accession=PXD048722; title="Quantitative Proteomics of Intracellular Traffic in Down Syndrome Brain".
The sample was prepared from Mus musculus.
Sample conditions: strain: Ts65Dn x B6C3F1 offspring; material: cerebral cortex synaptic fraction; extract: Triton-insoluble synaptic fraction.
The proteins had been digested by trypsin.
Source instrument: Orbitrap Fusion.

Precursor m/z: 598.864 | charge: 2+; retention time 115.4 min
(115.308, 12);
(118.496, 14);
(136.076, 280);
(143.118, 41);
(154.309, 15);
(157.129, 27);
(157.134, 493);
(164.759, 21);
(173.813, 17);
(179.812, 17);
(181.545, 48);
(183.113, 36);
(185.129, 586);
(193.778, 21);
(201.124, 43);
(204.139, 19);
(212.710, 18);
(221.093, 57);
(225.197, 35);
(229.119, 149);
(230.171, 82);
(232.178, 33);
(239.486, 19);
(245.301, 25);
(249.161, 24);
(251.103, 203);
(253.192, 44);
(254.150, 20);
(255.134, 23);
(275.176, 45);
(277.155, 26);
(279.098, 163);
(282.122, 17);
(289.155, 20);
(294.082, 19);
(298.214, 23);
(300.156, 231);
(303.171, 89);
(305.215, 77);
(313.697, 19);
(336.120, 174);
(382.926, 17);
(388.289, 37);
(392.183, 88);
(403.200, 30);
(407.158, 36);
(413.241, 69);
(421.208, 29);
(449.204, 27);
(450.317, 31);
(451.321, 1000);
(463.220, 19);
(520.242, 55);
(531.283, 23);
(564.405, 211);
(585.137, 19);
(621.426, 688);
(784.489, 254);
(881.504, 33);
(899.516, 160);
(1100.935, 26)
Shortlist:
- LALDYGIK[+304.2071] (50%)
- LAIDYGIK[+304.2071] (50%)
Mass alone cannot separate the I and L versions.
Fragment matches (first sequence): Imm-Y = 136.076 | a(2) = 157.134 | b(2) = 185.129 | LD-28 internal = 201.124 | YG internal = 221.093 | LD internal = 229.119 | DY-28 internal = 251.103 | DY internal = 279.098 | b(3) = 298.214 | ALD internal = 300.156 | intact tag = 305.215 | DYG internal = 336.120 | LDY internal = 392.183 | b(4) = 413.241 | LDYG internal = 449.204 | y(1) = 451.321 | ALDY internal = 463.220 | y(2) = 564.405 | y(3) = 621.426 | y(4) = 784.489 | y(5)-18 = 881.504 | y(5) = 899.516